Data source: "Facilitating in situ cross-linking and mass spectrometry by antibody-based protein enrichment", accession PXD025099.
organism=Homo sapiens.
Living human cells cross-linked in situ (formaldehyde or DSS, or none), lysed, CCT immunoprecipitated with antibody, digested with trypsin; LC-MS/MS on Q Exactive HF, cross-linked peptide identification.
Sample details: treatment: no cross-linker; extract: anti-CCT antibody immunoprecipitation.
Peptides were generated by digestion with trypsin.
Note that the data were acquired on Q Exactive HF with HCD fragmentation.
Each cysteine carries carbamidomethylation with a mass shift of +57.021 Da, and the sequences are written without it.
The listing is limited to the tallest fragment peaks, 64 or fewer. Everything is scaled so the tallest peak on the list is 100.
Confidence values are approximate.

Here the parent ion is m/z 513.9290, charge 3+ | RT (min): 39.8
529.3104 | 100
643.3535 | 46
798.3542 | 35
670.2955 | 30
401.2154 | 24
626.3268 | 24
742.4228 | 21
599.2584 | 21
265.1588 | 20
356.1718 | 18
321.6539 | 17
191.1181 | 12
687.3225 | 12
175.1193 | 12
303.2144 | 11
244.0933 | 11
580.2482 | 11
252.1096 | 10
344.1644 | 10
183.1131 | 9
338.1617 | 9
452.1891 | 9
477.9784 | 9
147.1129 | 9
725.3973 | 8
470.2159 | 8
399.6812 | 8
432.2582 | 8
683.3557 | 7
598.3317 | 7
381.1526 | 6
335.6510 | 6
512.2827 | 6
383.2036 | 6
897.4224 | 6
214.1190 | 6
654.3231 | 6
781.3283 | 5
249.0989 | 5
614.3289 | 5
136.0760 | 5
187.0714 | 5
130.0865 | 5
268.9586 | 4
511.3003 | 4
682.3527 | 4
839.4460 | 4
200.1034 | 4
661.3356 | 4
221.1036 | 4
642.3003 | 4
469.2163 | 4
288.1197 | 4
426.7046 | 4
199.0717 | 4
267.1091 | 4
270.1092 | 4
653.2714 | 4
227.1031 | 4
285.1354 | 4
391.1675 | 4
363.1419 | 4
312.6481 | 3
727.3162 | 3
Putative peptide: AFHNEAQVNPERK
Match probability: 99%
Also possible: none
PTMs: none
Theoretical neutral mass: 1538.7590 Da
Backbone bonds with an ion: 11 of 12
Precursor neutral mass: 1538.765 Da
Peak annotations:
529.3104 | 100 <y4>
643.3535 | 46 <y5>
798.3542 | 35 <b7>
670.2955 | 30 <b6>
401.2154 | 24 <?>
626.3268 | 24 <y5-NH3>
742.4228 | 21 <y6>
599.2584 | 21 <b5>
265.1588 | 20 <y4++>
356.1718 | 18 <b3>
321.6539 | 17 <?>
191.1181 | 12 <a2>
687.3225 | 12 <?>
175.1193 | 12 <?>
303.2144 | 11 <y2>
244.0933 | 11 <int. NE>
580.2482 | 11 <?>
252.1096 | 10 <int. HN>
344.1644 | 10 <?>
183.1131 | 9 <?>
338.1617 | 9 <b3-H2O>
452.1891 | 9 <int. HNEA>
477.9784 | 9 <?>
147.1129 | 9 <y1>
725.3973 | 8 <y6-NH3>
470.2159 | 8 <b4>
399.6812 | 8 <b7++>
432.2582 | 8 <y3>
683.3557 | 7 <?>
598.3317 | 7 <?>
381.1526 | 6 <int. HNE>
335.6510 | 6 <b6++>
512.2827 | 6 <y4-NH3>
383.2036 | 6 <int. PER>
897.4224 | 6 <b8>
214.1190 | 6 <int. VN>
654.3231 | 6 <?>
781.3283 | 5 <b7-NH3>
249.0989 | 5 <?>
614.3289 | 5 <?>
136.0760 | 5 <?>
187.0714 | 5 <?>
130.0865 | 5 <y1-NH3>
268.9586 | 4 <?>
511.3003 | 4 <y4-H2O>
682.3527 | 4 <?>
839.4460 | 4 <?>
200.1034 | 4 <int. AQ>
661.3356 | 4 <y11++>
221.1036 | 4 <?>
642.3003 | 4 <a6>
469.2163 | 4 <?>
288.1197 | 4 <?>
426.7046 | 4 <?>
199.0717 | 4 <?>
267.1091 | 4 <?>
270.1092 | 4 <?>
653.2714 | 4 <b6-NH3>
227.1031 | 4 <int. PE>
285.1354 | 4 <int. FH>
391.1675 | 4 <b7-NH3++>
363.1419 | 4 <int. HNE-H2O>
312.6481 | 3 <?>
727.3162 | 3 <?>